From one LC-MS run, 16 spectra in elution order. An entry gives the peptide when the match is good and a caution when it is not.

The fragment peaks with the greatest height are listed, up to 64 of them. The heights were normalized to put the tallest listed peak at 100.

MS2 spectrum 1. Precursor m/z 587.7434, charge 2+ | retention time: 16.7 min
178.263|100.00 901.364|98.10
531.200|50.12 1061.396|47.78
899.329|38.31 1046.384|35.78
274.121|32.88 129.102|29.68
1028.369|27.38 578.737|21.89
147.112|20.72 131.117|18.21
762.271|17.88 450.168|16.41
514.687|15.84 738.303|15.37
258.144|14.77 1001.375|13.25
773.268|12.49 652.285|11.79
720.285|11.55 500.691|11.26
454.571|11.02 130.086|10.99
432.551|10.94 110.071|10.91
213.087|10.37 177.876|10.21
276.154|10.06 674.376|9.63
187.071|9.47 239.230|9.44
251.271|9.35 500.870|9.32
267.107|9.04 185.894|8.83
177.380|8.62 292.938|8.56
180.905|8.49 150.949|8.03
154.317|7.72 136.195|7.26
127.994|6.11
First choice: LC[+57.0215]YSSEHEK with a sodium ion in place of a proton (+21.982 Da) (unlocalised) (90%)
Explained peaks:
- 147.112: y1
- 276.154: y2
- 738.303: y6
- 901.364: y7
- 1061.396: y8
- 531.200: y8^2
- 274.121: b2
- 762.271: b6
- 899.329: b7
- 450.168: b7^2
- 1028.369: b8
- 514.687: b8^2
- 129.102: y1-18
- 130.086: y1-17
- 258.144: y2-18
- 720.285: y6-18
- 578.737: prec-18^2
- 267.107: int HE
- 110.071: imm H

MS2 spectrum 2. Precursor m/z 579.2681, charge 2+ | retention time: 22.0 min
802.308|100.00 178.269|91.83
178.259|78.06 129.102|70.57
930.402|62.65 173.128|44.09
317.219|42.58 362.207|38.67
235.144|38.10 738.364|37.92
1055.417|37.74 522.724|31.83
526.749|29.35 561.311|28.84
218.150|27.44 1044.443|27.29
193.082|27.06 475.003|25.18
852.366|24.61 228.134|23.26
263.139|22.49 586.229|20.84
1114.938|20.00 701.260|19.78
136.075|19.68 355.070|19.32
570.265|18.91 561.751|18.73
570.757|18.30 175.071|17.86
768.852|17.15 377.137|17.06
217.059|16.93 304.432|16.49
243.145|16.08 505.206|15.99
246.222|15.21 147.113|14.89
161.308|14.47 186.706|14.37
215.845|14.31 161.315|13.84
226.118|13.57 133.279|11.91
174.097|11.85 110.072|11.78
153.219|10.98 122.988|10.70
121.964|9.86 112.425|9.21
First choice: LNKTDEEISS + a sodium ion in place of a proton (+21.982 Da) (site open) (90%)
Explained peaks:
- 193.082: y2
- 586.229: y5
- 701.260: y6
- 802.308: y7
- 930.402: y8
- 1044.443: y9
- 522.724: y9^2
- 228.134: b2
- 852.366: b7
- 526.749: b9^2
- 175.071: y2-18
- 570.265: prec-18^2
- 570.757: prec-17^2

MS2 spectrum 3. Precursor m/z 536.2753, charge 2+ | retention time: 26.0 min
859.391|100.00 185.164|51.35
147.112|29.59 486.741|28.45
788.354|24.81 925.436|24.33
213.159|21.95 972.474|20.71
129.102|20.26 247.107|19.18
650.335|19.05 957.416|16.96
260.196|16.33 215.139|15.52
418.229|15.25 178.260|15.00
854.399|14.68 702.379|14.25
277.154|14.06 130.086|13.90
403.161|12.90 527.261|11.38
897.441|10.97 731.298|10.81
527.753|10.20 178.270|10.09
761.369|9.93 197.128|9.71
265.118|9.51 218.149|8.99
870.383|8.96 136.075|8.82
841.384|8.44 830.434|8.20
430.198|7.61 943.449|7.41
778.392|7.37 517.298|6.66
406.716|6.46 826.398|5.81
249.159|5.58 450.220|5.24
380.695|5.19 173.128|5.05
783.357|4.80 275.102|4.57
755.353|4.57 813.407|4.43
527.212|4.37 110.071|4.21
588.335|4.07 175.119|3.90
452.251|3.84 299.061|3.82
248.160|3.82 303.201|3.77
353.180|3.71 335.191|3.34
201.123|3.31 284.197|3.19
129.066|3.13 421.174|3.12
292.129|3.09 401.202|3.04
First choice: VLAGQEYAAK with a sodium ion in place of a proton (+21.982 Da) (unlocalised) (90%)
Explained peaks:
- 147.112: y1
- 218.149: y2
- 452.251: y4
- 788.354: y7
- 859.391: y8
- 430.198: y8^2
- 972.474: y9
- 486.741: y9^2
- 213.159: b2
- 284.197: b3
- 783.357: b7
- 854.399: b8
- 925.436: b9
- 129.102: y1-18
- 130.086: y1-17
- 201.123: y2-17
- 841.384: y8-18
- 185.164: a2
- 897.441: a9
- 129.066: int AG
- 136.075: imm Y

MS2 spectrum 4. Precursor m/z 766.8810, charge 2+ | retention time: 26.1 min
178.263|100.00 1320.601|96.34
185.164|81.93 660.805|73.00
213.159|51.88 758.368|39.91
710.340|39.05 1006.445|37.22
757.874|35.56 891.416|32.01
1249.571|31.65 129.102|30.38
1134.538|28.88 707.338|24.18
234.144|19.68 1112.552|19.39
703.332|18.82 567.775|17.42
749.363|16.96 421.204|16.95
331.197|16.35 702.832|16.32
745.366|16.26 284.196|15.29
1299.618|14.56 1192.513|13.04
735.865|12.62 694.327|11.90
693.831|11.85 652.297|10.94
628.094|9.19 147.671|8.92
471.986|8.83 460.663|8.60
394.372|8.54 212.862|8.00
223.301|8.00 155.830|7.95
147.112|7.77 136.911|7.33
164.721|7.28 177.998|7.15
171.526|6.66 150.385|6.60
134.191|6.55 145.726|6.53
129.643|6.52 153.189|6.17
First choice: IVADKDYSVTANSK and a sodium ion in place of a proton (+21.982 Da), position not fixed by the fragments (90%)
Explained peaks:
- 147.112: y1
- 234.144: y2
- 1006.445: y9
- 1134.538: y10
- 567.775: y10^2
- 1249.571: y11
- 1320.601: y12
- 660.805: y12^2
- 710.340: y13^2
- 213.159: b2
- 284.196: b3
- 1299.618: b12
- 693.831: b13^2
- 129.102: y1-18
- 652.297: y12-17^2
- 185.164: a2
- 757.874: prec-18^2
- 758.368: prec-17^2
- 694.327: b13^2 M+1

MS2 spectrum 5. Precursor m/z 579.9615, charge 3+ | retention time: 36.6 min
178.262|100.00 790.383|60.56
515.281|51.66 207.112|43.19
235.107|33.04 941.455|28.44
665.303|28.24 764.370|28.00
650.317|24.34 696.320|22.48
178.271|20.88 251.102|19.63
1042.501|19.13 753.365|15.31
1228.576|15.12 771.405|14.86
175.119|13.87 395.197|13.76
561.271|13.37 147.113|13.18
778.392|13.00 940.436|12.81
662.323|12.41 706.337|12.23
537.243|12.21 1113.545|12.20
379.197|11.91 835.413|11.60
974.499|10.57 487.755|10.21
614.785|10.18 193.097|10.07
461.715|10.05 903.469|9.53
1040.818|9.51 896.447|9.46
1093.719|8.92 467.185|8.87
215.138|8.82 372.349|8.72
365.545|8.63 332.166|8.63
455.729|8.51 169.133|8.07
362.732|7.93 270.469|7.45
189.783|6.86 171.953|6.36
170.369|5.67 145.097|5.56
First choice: NRLDYQIAVQNM[+15.9949]TR (75%)
Explained peaks:
- 175.119: y1
- 537.243: y4
- 665.303: y5
- 764.370: y6
- 835.413: y7
- 662.323: b5
- 790.383: b6
- 903.469: b7
- 974.499: b8
- 487.755: b8^2
- 771.405: y7-64

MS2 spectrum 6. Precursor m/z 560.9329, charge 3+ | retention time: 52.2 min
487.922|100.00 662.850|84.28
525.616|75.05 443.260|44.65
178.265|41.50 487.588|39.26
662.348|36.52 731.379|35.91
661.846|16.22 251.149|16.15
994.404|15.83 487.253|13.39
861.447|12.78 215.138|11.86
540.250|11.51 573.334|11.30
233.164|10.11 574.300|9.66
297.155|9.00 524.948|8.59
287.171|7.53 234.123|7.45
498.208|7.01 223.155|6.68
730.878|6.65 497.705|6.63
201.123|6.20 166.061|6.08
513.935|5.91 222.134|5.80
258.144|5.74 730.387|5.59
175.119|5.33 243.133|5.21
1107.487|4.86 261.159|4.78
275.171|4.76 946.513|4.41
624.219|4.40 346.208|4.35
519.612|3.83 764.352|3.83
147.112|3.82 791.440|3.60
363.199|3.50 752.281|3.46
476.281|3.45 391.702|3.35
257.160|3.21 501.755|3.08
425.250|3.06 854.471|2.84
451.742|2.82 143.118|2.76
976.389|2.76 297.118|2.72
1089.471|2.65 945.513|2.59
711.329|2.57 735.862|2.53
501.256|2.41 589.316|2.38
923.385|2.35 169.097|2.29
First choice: unassigned

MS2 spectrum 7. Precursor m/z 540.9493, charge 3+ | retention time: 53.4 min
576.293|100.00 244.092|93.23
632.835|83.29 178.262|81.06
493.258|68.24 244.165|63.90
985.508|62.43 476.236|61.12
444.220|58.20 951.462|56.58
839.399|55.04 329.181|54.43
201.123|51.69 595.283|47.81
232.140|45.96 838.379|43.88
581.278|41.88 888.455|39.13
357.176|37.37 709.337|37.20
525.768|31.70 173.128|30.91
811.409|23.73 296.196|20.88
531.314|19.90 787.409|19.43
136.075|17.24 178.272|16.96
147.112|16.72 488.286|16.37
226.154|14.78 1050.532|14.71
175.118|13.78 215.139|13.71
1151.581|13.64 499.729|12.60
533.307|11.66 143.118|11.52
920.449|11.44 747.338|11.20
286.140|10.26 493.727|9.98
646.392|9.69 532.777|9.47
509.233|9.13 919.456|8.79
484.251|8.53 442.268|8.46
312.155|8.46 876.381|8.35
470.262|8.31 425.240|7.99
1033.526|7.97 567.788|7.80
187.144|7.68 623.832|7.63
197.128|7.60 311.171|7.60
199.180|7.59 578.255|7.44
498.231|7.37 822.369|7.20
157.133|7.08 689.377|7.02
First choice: unknown

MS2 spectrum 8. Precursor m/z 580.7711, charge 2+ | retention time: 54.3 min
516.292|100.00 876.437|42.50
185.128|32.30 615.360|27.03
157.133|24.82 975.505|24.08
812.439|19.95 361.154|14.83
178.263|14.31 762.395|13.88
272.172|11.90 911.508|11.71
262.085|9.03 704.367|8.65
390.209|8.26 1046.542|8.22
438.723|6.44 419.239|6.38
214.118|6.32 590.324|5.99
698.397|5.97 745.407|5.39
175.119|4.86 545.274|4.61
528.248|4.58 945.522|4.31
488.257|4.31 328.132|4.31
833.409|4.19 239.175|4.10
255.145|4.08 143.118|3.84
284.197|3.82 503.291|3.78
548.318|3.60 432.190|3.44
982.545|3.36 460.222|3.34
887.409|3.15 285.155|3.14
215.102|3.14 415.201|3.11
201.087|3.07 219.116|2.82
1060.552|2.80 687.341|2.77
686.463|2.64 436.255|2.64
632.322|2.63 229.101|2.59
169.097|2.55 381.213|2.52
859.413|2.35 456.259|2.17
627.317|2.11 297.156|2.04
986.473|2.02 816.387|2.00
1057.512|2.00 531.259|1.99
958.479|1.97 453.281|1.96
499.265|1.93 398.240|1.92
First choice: C[+39.9949]LAENSLGSAR (35%)
Explained peaks:
- 175.119: y1
- 390.209: y4
- 503.291: y5
- 590.324: y6
- 704.367: y7
- 833.409: y8
- 328.132: b3
- 687.341: y7-17
- 816.387: y8-17
- 229.101: a2

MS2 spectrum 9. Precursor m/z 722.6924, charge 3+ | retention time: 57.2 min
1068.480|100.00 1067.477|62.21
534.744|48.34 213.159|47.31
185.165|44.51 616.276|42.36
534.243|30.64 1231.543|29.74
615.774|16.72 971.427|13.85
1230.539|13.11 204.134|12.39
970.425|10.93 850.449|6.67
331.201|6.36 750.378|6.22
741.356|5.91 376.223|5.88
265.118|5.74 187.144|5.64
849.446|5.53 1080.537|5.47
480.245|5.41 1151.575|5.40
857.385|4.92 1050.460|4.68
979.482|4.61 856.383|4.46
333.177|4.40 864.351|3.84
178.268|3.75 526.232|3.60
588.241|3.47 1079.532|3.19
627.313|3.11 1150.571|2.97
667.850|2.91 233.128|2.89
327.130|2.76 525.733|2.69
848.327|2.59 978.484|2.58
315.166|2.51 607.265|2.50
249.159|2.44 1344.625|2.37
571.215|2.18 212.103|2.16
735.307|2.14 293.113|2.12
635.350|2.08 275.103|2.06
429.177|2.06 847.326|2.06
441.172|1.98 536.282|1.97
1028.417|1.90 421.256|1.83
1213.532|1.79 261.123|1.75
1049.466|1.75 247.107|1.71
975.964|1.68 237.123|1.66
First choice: TLDGLESDPLEVHEEPLSGK selected as M+1 (35%)
Explained peaks:
- 204.134: y2
- 667.850: y12^2
- 975.964: y18^2
- 978.484: y9-17
- 187.144: a2
- 979.482: y9-17 M+1

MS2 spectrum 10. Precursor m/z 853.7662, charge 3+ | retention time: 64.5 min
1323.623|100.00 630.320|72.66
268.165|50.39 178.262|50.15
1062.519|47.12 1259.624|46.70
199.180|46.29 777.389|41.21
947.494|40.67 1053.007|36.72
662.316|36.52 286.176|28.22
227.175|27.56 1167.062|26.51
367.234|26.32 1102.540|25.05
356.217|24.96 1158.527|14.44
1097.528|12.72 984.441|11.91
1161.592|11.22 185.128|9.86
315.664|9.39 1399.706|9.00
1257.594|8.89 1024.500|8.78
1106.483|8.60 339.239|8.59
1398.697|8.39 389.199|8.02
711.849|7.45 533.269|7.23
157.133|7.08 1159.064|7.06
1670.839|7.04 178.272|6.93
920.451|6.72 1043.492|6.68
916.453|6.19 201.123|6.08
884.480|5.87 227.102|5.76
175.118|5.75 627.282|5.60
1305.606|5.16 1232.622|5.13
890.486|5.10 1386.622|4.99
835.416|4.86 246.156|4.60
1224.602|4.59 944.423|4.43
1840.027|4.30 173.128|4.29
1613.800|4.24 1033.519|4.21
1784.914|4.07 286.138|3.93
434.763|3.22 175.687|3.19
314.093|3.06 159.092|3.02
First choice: LLEVGSERPVSC[+57.0215]AVDGLFPASEAR (75%)
Explained peaks:
- 175.118: y1
- 246.156: y2
- 533.269: y5
- 630.320: y6
- 315.664: y6^2
- 777.389: y7
- 389.199: y7^2
- 947.494: y9
- 1062.519: y10
- 1161.592: y11
- 1232.622: y12
- 916.453: y17^2
- 1024.500: y19^2
- 1053.007: y20^2
- 1102.540: y21^2
- 1167.062: y22^2
- 227.175: b2
- 356.217: b3
- 884.480: b8
- 1398.697: b13
- 835.416: b16^2
- 199.180: a2
- 286.138: int EVG
- 1399.706: b13 M+1

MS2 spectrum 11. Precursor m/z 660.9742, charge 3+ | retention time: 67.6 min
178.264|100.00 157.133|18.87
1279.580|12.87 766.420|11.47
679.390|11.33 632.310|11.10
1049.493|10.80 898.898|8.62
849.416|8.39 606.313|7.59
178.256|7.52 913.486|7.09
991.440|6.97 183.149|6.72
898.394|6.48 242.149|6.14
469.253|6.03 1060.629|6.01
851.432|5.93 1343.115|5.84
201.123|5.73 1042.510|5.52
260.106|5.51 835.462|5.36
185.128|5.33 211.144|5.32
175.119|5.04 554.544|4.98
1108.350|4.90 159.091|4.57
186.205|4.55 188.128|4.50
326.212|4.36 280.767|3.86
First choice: ALGAC[+57.0215]DLTEAEGWHFFR selected as M+1 (99%)
Modified residues: carbamidomethylation on C5
Explained peaks:
- 175.119: y1
- 469.253: y3
- 606.313: y4
- 849.416: y6
- 1049.493: y8
- 1279.580: y10
- 898.394: y15^2
- 185.128: b2
- 242.149: b3
- 157.133: a2
- 159.091: imm W
- 898.898: y15^2 M+1

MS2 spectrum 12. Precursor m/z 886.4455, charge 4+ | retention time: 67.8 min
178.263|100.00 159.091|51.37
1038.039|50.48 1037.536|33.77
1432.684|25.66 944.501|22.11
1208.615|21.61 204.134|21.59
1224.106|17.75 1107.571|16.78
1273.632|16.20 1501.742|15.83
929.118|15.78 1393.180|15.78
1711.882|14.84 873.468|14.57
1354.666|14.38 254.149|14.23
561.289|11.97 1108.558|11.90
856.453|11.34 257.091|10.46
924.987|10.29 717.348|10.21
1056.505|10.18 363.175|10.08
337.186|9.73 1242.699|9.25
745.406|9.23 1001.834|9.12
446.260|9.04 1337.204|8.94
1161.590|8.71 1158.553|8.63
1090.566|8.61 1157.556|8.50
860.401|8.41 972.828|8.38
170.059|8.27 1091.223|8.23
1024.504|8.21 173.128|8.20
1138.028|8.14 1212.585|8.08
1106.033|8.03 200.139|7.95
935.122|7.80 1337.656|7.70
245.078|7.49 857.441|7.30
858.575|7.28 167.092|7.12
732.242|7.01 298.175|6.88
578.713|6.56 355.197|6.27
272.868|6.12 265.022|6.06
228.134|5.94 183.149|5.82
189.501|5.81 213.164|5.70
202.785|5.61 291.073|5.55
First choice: WSGPLSLQEVDEQPQHPLH[+57.0215]VTYAGAALDELGK (35%)
Explained peaks:
- 204.134: y2
- 446.260: y4
- 561.289: y5
- 745.406: y7
- 873.468: y9
- 944.501: y10
- 1107.571: y11
- 1208.615: y12
- 1501.742: y14
- 1711.882: y16
- 856.453: y16^2
- 924.987: y17^2
- 1037.536: y19^2
- 1337.656: y24^2
- 1090.566: y30^3
- 1212.585: b11
- 1393.180: y25-17^2
- 298.175: int PLS
- 355.197: int SGPL
- 363.175: int PQH
- 159.091: imm W
- 1038.039: y19^2 M+1

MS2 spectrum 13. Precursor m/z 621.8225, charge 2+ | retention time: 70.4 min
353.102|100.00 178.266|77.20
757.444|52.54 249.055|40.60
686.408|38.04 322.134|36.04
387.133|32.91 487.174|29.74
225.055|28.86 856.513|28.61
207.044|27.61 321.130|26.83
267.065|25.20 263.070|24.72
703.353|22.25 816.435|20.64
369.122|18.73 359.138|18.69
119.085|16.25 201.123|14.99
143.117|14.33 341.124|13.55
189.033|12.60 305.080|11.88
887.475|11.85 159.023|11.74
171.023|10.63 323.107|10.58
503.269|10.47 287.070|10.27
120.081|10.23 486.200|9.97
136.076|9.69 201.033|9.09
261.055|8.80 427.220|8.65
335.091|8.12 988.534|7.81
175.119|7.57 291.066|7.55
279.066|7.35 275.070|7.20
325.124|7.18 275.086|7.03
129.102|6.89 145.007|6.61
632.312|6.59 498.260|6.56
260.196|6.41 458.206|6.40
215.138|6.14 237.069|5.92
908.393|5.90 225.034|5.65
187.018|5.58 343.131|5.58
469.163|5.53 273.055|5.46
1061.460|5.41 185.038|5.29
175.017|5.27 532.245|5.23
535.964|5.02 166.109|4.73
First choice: C[+39.9949]GSVVAPITDLK (40%)
Explained peaks:
- 260.196: y2
- 686.408: y6
- 757.444: y7
- 856.513: y8
- 201.033: b2
- 387.133: b4
- 486.200: b5
- 129.102: y1-18
- 369.122: b4-18
- 359.138: a4
- 458.206: a5

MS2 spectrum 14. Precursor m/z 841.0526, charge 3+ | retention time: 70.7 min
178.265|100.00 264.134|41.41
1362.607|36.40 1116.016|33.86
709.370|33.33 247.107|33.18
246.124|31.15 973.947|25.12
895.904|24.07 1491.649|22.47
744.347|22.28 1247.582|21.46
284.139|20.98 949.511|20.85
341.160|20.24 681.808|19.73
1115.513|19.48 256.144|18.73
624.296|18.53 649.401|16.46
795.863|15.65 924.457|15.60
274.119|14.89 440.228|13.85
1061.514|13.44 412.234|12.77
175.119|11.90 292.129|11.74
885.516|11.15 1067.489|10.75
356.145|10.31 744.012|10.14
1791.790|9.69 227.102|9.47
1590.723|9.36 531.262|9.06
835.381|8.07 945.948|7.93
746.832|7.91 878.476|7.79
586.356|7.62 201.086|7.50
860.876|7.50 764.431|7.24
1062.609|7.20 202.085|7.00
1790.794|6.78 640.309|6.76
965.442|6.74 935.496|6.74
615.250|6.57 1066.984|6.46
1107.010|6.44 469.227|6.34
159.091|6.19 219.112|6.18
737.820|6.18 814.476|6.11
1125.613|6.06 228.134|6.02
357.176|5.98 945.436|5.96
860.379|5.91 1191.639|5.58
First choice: QYPWGVAEVEN[+0.9840]GEHC[+57.0215]DFTILR (99%)
Modified residues: deamidation on N11 and carbamidomethylation on C15
Explained peaks:
- 175.119: y1
- 649.401: y5
- 764.431: y6
- 924.457: y7
- 1061.514: y8
- 531.262: y8^2
- 1247.582: y10
- 624.296: y10^2
- 1362.607: y11
- 681.808: y11^2
- 1491.649: y12
- 1590.723: y13
- 795.863: y13^2
- 860.379: y14^2
- 1790.794: y15
- 895.904: y15^2
- 945.436: y16^2
- 973.947: y17^2
- 1066.984: y18^2
- 1115.513: y19^2
- 744.012: y19^3
- 292.129: b2
- 737.820: y12-17^2
- 965.442: y17-17^2
- 1107.010: y19-17^2
- 274.119: b2-18
- 615.250: b5-17
- 264.134: a2
- 835.381: prec-17^3
- 201.086: int AE
- 228.134: int GVA
- 256.144: int PW-28
- 284.139: int PW
- 341.160: int PWG
- 357.176: int GVAE
- 440.228: int PWGV
- 640.309: int PWGVAE
- 159.091: imm W
- 744.347: y19^3 M+1
- 860.876: y14^2 M+1
- 1067.489: y18^2 M+1
- 1116.016: y19^2 M+1
- 1791.790: y15 M+1

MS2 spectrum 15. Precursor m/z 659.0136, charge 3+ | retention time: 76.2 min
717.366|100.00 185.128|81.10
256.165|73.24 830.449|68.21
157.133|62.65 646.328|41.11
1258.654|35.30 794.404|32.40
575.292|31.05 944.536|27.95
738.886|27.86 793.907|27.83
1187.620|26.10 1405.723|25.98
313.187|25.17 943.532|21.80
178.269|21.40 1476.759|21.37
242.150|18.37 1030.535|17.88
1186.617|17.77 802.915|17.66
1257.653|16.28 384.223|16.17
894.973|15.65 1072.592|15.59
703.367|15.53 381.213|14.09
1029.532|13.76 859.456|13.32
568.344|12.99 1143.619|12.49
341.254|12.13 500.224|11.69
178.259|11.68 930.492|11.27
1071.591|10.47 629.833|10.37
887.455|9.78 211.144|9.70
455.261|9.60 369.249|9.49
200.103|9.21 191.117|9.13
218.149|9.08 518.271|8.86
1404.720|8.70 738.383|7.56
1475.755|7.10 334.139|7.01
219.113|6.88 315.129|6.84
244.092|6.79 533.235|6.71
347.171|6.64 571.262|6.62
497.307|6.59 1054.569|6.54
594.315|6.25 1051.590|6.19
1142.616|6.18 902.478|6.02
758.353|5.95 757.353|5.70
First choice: no reliable match

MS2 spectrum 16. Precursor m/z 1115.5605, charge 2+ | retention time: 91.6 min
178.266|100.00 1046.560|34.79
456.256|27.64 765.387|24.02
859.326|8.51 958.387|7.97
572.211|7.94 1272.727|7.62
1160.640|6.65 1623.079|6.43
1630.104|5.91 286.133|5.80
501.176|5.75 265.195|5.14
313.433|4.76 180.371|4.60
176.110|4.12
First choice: C[+39.9949]VGSGGATEGVLLPLAPPDPSPR (35%)
Explained peaks:
- 456.256: y4
- 765.387: y7
- 1046.560: y10
- 1272.727: y12
- 501.176: b6
- 572.211: b7
- 859.326: b10
- 958.387: b11

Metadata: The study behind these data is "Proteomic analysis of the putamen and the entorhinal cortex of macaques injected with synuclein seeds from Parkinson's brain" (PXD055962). Baboons were injected in the striatum with small or large alpha-synuclein proteopathic seeds purified from Parkinson's disease brains to study prion-like spreading in primates. Proteomics of the putamen (local) and entorhinal cortex (distant) was performed to assess temporal and spatial responses to seed injection. Putamen and entorhinal cortex patches lysed in RIPA; 5 µg protein short SDS-PAGE, in-gel trypsin digestion, peptide extraction; label-free LC-MS/MS on Orbitrap Fusion Lumos. Sample details: organism: Papio (baboon). For digestion, trypsin was used. Instrument and fragmentation method: Orbitrap Fusion Lumos, HCD.